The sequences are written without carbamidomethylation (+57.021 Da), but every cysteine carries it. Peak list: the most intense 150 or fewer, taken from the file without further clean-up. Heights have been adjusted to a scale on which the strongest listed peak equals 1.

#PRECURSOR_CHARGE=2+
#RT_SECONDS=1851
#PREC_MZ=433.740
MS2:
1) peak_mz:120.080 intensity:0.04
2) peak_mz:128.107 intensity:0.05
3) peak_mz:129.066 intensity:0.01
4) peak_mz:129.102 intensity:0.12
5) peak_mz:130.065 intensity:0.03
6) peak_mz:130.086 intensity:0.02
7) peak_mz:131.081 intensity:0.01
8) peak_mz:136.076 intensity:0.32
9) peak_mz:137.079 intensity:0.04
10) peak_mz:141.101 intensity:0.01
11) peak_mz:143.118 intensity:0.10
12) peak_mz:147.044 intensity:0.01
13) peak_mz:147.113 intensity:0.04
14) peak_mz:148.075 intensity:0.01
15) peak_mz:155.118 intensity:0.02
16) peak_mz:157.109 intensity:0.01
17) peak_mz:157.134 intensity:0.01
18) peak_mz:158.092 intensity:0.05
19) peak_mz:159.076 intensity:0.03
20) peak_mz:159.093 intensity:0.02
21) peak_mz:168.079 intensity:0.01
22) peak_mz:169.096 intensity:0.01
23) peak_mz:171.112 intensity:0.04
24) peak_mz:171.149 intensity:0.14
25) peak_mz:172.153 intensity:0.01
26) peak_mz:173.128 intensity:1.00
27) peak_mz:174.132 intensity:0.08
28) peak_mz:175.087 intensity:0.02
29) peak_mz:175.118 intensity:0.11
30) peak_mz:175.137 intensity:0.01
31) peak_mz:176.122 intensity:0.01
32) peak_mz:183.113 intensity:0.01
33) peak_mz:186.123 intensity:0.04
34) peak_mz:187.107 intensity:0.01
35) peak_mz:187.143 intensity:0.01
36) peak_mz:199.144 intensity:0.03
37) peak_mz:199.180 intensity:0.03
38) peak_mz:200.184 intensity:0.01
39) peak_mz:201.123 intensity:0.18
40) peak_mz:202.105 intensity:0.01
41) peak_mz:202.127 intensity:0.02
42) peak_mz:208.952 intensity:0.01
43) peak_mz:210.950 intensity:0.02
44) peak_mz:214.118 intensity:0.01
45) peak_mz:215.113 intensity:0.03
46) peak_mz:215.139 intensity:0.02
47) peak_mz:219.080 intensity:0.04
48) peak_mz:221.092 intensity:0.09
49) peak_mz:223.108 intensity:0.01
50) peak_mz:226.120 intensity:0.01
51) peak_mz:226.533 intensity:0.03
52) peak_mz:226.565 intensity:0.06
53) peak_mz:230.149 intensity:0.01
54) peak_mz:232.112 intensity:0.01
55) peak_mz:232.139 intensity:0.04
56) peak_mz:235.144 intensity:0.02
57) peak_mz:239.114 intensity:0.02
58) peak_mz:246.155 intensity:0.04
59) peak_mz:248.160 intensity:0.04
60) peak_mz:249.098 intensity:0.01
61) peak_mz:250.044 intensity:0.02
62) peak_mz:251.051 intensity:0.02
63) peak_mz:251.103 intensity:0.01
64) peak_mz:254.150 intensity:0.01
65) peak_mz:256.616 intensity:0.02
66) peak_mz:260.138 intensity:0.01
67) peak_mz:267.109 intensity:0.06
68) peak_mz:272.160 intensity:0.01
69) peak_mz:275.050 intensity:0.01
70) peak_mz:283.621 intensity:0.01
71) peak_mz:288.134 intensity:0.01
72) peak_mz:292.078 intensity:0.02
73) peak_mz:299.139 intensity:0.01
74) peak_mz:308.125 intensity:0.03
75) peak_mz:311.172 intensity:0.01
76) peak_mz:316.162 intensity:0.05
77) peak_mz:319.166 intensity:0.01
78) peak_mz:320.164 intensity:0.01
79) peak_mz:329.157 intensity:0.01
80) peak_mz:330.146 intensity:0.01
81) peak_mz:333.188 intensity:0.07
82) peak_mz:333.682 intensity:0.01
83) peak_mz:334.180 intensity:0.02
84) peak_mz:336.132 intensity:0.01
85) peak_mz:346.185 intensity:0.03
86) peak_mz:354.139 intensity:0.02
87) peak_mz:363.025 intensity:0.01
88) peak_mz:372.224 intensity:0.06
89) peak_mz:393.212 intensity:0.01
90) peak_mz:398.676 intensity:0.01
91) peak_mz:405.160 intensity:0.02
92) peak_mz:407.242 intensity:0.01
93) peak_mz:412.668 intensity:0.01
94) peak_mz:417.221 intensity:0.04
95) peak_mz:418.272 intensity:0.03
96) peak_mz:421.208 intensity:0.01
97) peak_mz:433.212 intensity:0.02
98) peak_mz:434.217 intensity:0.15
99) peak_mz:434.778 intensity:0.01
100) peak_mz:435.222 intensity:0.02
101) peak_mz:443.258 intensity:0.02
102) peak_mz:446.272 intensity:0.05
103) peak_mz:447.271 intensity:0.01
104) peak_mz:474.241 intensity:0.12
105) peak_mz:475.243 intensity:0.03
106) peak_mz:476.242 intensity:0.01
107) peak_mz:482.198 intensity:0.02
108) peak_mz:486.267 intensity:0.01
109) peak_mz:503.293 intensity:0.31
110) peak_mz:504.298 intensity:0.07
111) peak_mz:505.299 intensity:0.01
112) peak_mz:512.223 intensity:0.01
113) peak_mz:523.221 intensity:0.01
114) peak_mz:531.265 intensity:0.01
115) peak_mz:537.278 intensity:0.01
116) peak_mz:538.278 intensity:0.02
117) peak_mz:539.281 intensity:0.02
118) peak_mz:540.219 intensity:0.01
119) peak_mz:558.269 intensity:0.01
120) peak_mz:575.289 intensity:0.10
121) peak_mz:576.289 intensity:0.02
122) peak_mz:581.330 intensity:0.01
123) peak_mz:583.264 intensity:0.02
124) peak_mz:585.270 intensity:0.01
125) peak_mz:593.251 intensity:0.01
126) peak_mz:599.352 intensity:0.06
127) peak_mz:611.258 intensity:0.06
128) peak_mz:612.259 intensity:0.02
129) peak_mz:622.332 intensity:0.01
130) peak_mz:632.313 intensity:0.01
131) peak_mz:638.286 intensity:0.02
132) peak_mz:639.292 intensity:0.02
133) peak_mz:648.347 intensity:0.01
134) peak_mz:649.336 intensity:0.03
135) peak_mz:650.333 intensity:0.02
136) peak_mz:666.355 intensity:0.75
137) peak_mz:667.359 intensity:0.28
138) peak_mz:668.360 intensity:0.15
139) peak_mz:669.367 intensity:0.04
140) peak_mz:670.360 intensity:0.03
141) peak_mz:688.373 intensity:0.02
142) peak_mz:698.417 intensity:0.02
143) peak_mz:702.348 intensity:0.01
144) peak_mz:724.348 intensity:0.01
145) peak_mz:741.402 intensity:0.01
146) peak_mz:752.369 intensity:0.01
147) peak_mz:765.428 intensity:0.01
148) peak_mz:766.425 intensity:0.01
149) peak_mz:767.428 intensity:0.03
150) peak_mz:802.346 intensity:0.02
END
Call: TVYGITGR
Probability correct: 99%
Molecular formula: C38H63N11O12
Share of listed intensity explained: 62%
Bond coverage: 7 of 7
From protein: Theronine dehydrogenase-like Zn-dependent dehydrogenase (Ferpe_1637, H9UDV2)
Residues: 294-301
Neutral mass: 865.465 Da
Annotation: 131.081 = internal-TG-CO; 136.076 = Imm-Y; 137.079 = Imm-Y+i; 143.118 = internal-GI-CO; 157.109 = y1-H2O; 158.092 = y1-NH3; 159.076 = internal-TG; 171.112 = internal-GI; 173.128 = a2; 174.132 = a2+i; 175.118 = y1; 175.137 = a2+2i; 176.122 = y1+i; 183.113 = b2-H2O; 187.143 = internal-IT-CO; 201.123 = b2; 202.127 = b2+i; 215.113 = y2-NH3; 215.139 = internal-IT; 221.092 = internal-YG; 232.139 = y2; 254.150 = internal-GIT-H2O; 272.160 = internal-GIT; 316.162 = y3-NH3; 333.188 = y3; 333.682 = y6(2+); 393.212 = a4; 421.208 = b4; 435.222 = internal-YGIT; 446.272 = y4; 486.267 = y5-NH3; 503.293 = y5; 504.298 = y5+i; 505.299 = y5+2i; 648.347 = y6-H2O; 649.336 = y6-NH3; 650.333 = y6-NH3+i; 666.355 = y6; 667.359 = y6+i; 668.360 = y6+2i; 669.367 = y6+3i; 765.428 = y7; 766.425 = y7+i

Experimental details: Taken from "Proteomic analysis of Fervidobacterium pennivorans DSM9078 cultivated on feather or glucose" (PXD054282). The sample is from Fervidobacterium pennivorans DSM 9078. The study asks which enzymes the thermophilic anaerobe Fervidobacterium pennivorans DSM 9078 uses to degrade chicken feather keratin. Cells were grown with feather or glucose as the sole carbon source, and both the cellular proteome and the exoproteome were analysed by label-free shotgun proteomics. Conditions of this sample: strain: DSM 9078; genome: CP003260. The peptides result from digestion with trypsin. The mass spectrometer used for acquisition was Orbitrap Exploris 480.